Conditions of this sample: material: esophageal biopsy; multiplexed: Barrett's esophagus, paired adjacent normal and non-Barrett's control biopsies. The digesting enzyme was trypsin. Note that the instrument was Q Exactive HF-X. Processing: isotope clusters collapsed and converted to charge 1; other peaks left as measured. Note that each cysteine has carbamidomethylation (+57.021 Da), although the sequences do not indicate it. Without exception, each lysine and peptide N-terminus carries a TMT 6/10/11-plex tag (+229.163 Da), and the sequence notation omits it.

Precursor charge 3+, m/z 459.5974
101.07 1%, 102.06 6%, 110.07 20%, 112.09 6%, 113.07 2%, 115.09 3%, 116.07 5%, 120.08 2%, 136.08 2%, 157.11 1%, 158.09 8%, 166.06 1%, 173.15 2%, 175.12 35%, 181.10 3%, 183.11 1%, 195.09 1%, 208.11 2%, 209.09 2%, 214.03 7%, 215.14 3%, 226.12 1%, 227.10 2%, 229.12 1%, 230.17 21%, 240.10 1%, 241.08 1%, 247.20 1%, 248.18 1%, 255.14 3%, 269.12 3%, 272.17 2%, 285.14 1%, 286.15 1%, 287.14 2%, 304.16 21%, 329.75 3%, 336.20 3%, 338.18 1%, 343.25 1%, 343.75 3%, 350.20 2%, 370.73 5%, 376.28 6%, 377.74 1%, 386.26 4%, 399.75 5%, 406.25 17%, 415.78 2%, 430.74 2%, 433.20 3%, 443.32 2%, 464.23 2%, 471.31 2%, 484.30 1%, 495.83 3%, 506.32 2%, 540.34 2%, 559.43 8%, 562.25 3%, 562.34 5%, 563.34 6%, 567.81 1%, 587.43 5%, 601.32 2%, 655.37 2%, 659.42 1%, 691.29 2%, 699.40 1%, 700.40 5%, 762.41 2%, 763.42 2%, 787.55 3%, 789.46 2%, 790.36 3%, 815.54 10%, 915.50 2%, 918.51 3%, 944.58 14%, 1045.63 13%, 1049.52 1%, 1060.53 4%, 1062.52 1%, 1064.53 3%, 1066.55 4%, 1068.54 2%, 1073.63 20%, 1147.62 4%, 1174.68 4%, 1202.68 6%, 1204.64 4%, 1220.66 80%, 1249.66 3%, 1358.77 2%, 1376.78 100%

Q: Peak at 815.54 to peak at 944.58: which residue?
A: A residue mass of 129.04, that of glutamate (E), matches the observed gap of 129.04.

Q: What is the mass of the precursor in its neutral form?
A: First m/z − 1.00728, then × 3: 1375.770 Da.

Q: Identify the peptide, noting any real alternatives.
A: {"KVEEEER": "confident"}

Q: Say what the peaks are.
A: 102.06 (imm E); 112.09 (imm R-NH3); 157.11 (y1-H2O); 158.09 (y1-NH3); 175.12 (y1); 230.17 (tag ion); 286.15 (y2-H2O); 287.14 (y2-NH3); 304.16 (y2); 343.75 (b2++); 433.20 (y3); 559.43 (a1); 562.25 (y4); 587.43 (b1); 691.29 (y5); 787.55 (a3); 790.36 (y6); 815.54 (b3); 944.58 (b4); 1045.63 (a5); 1073.63 (b5); 1174.68 (a6); 1202.68 (b6); 1376.78 (precursor)

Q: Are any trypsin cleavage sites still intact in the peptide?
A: 1 skipped, after K1.

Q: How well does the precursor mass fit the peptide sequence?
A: From the calculated m/z, 459.5977, an error of -0.7 ppm follows.

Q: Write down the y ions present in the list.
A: y1, y2, y3, y4, y5 and y6.